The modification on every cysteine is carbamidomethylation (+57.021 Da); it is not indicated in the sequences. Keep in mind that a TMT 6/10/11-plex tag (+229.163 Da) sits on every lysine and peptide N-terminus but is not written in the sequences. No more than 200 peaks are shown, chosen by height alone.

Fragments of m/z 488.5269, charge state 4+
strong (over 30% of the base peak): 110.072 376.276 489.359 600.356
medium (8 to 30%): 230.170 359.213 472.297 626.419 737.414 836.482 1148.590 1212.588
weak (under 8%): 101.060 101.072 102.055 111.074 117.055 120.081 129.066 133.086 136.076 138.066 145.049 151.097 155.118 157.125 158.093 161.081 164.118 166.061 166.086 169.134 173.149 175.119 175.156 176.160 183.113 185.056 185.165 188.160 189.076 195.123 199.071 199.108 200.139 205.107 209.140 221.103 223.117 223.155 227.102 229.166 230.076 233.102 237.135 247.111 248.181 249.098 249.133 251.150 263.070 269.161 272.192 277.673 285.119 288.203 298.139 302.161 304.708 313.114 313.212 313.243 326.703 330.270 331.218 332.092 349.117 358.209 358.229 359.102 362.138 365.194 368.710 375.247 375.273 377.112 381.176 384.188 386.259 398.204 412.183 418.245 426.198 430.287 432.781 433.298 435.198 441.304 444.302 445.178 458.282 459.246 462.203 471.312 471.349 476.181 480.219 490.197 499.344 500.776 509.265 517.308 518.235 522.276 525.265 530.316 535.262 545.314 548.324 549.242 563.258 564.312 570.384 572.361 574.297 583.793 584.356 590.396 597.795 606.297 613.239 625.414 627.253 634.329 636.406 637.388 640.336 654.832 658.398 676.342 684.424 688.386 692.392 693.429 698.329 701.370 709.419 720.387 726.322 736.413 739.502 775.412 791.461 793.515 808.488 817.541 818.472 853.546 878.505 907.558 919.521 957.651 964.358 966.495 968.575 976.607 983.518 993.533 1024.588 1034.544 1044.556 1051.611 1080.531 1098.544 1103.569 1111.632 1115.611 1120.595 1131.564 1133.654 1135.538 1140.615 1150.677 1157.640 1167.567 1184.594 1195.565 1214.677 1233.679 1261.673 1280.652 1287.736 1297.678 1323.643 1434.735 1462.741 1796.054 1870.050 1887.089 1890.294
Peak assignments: 101.072 (imm Q) | 102.055 (imm E) | 110.072 (imm H) | 111.074 (imm H M+1) | 209.140 (internal HV-CO) | 223.155 (internal IH-CO) | 230.076 (internal DN) | 230.170 (whole tag) | 237.135 (internal HV) | 247.111 (internal VM[Oxidation]) | 251.150 (internal IH) | 263.070 (internal M[Oxidation]D) | 331.218 (a1) | 359.213 (b1) | 362.138 (internal VM[Oxidation]D) | 365.194 (internal QHV) | 376.276 (y1) | 377.112 (internal M[Oxidation]DN) | 444.302 (a2) | 471.349 (y2-H2O) | 472.297 (b2) | 476.181 (internal VM[Oxidation]DN) | 480.219 (internal DNIH) | 490.197 (internal M[Oxidation]DNI) | 572.361 (a3) | 597.795 (b8-H2O++) | 600.356 (b3) | 626.419 (y3) | 654.832 (b9-NH3++) | 709.419 (a4) | 720.387 (b4-NH3) | 737.414 (b4) | 739.502 (y4) | 808.488 (a5) | 818.472 (b5-H2O) | 836.482 (b5) | 853.546 (y5) | 919.521 (b6-CH4SO) | 966.495 (b6-NH3) | 968.575 (y6) | 983.518 (b6) | 1034.544 (b7-CH4SO) | 1051.611 (y7-CH4SO) | 1080.531 (b7-H2O) | 1098.544 (b7) | 1115.611 (y7) | 1148.590 (b8-CH4SO) | 1150.677 (y8-CH4SO) | 1184.594 (a8) | 1195.565 (b8-NH3) | 1212.588 (b8) | 1214.677 (y8) | 1261.673 (b9-CH4SO) | 1287.736 (y9-CH4SO) | 1434.735 (a10) | 1462.741 (b10)
Best match: ELQHVM[Oxidation]DNIHLK
How sure: 99%
Competing matches: n/a
Molecular formula: C80[13C]8H145N21[15N]2O24S
Monoisotopic mass: 1950.0763 Da
Error: +1.1 ppm
Bond coverage: 11 of 11
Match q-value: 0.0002
Neutral mass: 1950.078 Da

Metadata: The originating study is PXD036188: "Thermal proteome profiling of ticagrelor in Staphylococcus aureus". Organism(s): Staphylococcus aureus. Digestion protease: trypsin. The experiment used Q Exactive as its mass spectrometer.